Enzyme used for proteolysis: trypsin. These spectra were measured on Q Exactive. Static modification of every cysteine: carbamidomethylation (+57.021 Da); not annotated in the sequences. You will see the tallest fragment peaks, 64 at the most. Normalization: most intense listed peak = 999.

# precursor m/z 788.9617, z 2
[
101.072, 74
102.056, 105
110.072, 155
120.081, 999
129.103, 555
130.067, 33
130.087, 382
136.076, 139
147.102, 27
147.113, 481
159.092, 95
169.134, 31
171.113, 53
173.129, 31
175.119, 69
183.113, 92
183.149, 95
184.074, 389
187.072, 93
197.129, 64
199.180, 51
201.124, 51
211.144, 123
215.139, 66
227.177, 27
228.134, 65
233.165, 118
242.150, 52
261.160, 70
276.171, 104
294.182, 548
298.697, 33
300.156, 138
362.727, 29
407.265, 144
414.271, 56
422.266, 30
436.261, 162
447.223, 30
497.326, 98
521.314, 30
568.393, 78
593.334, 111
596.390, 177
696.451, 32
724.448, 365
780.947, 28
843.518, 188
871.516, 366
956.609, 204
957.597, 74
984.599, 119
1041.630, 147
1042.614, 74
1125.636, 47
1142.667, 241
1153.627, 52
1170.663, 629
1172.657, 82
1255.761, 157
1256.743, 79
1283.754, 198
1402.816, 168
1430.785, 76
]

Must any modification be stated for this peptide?
No, none to report.

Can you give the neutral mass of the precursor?
1575.909 Da, where the mass equals 2 times (m/z − 1.00728).

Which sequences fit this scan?
RGLGLVQFIGELFK (secure, 99%)

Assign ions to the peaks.
120.081: immonium F, 1170.663: b11, 129.103: y1-H2O, 294.182: y2, 147.113: y1, 130.087: y1-NH3, 871.516: b8, 724.448: b7, 1142.667: a11, 956.609: a9, 1283.754: b12, 843.518: a8, 596.390: b6, 1402.816: y13-H2O, 436.261: b8++, 1255.761: a12, 1041.630: b10, 407.265: y3, 300.156: internal IGE, 984.599: b9, 233.165: internal FI-CO, 593.334: y5, 102.056: immonium E, 276.171: y2-H2O, 187.072: internal GE, 568.393: a6, 101.072: immonium Q, 261.160: internal FI, 228.134: internal VQ, 171.113: internal GL, 1153.627: b11-NH3, 696.451: a7, 447.223: internal FIGE, 521.314: b10++, 362.727: b7++

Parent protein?
MIF4G domain-containing protein (NCU07868, U9WGE0), residues 1275 to 1288.

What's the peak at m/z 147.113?
m/z 147.113 is assigned as y1, that is, the last residue (K), charge 1+.

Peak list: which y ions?
y1, y2, y3 and y5.

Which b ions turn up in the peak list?
b6, b7, b8, b9, b10, b11 and b12.